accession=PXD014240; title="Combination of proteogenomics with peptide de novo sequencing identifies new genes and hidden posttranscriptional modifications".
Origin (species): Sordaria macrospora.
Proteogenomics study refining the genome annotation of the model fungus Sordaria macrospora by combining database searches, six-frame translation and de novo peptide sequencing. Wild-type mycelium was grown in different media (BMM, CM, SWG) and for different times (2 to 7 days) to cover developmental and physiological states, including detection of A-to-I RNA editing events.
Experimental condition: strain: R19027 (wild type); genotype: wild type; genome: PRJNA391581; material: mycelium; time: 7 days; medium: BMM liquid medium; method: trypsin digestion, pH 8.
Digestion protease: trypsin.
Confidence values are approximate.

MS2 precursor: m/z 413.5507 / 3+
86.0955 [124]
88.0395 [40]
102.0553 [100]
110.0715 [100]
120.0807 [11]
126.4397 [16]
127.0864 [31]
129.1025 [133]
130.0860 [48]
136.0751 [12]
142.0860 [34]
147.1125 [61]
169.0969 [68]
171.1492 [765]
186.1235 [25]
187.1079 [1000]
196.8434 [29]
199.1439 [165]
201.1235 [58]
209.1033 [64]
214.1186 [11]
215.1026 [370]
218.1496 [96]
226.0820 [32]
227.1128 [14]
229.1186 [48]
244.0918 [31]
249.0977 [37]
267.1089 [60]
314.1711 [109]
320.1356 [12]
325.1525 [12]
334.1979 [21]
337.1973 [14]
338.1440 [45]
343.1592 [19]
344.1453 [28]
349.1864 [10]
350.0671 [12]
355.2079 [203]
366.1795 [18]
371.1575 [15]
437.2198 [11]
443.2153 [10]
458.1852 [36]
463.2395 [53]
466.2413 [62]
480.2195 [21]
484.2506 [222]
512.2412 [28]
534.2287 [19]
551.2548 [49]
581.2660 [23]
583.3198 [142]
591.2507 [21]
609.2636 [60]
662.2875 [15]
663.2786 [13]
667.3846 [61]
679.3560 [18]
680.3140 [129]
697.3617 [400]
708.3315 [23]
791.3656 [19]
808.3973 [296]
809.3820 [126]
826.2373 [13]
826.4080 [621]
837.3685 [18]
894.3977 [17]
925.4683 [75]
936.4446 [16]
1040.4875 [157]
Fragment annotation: 147.1125 (y1 +K), 218.1496 (y2 +A), 355.2079 (y3 +H), 484.2506 (y4 +E), 583.3198 (y5 +V), 697.3617 (y6 +N), 349.1864 (y6++), 826.4080 (y7 +E), 925.4683 (y8 +V), 463.2395 (y8++), 199.1439 (b2 +VV), 314.1711 (b3 +D), 129.1025 (y1-H2O), 130.0860 (y1-NH3), 201.1235 (y2-NH3), 337.1973 (y3-H2O), 466.2413 (y4-H2O), 679.3560 (y6-H2O), 808.3973 (y7-H2O), 809.3820 (y7-NH3), 512.2412 (y9-NH3++), 171.1492 (a2), 186.1235 (int NV-CO), 187.1079 (int VD-CO), 209.1033 (int HA), 214.1186 (int NV), 215.1026 (int VD), 226.0820 (int EN-H2O), 229.1186 (int VE), 244.0918 (int EN), 249.0977 (int EH-H2O), 267.1089 (int EH), 320.1356 (int EHA-H2O), 325.1525 (int VEN-H2O), 338.1440 (int EHA), 343.1592 (int VEN), 344.1453 (int DVE), 366.1795 (int VEH), 443.2153 (int VDVE), 458.1852 (int DVEN), 480.2195 (int NVEH), 88.0395 (Imm-D), 102.0553 (Imm-E), 110.0715 (Imm-H)
Proposed peptide: VVDVENVEHAK - 99%
Formula: C53H87N15O19
Theoretical neutral mass: 1237.6303 Da
Intensity explained: 85%
Source protein: Major facilitator superfamily (MFS) profile domain-containing protein (SMACR_03135, A0A8S8ZZP2)
Location: 25-35
Taxon: Sordaria macrospora
Precursor neutral mass: 1237.630 Da
Residues whose order the peaks leave open: none